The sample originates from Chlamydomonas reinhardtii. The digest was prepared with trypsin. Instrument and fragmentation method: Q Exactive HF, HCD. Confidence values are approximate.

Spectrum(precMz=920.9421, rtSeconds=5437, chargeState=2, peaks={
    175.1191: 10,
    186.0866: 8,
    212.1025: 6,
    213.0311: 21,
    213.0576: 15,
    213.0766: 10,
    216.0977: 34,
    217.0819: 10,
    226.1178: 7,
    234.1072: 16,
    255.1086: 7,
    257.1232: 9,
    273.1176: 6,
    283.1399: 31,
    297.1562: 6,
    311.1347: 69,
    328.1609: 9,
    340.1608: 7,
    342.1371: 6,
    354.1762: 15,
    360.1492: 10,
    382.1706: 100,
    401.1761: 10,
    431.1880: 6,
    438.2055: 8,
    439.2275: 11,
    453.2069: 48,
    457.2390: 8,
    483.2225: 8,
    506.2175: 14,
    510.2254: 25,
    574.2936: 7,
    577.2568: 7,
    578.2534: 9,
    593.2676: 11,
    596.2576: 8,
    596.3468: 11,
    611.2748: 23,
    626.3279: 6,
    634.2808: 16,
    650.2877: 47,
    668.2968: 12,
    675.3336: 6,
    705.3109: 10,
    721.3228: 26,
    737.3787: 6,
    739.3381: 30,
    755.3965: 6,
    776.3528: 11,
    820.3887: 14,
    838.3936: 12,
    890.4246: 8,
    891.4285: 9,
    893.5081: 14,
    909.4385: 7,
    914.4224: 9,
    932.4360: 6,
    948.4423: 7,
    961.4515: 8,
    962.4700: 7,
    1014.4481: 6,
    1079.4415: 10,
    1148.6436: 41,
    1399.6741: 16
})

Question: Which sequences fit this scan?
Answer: (-17.03)-QAGAAAGTGAVAGVAAGAGAGSQS
ID confidence: very strong

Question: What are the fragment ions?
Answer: y2 = 234.1072 | y6 = 506.2175 | y7 = 577.2568 | y8 = 634.2808 | y9 = 705.3109 | y10 = 776.3528 | y12 = 932.4360 | b4 = 311.1347 | b5 = 382.1706 | b6 = 453.2069 | b7 = 510.2254 | b8 = 611.2748 | b9 = 668.2968 | b10 = 739.3381 | b11 = 838.3936 | b12 = 909.4385 | y2-H2O = 216.0977 | y2-NH3 = 217.0819 | y4-H2O = 360.1492 | y5-H2O = 431.1880 | y12-H2O = 914.4224 | b8-H2O = 593.2676 | b9-H2O = 650.2877 | b10-H2O = 721.3228 | b11-H2O = 820.3887 | b12-H2O = 891.4285 | b13-H2O = 948.4423 | a3 = 212.1025 | a4 = 283.1399 | a5 = 354.1762 | int GAG = 186.0866 | int GSQ-H2O = 255.1086 | int AGAG = 257.1232 | int GSQ = 273.1176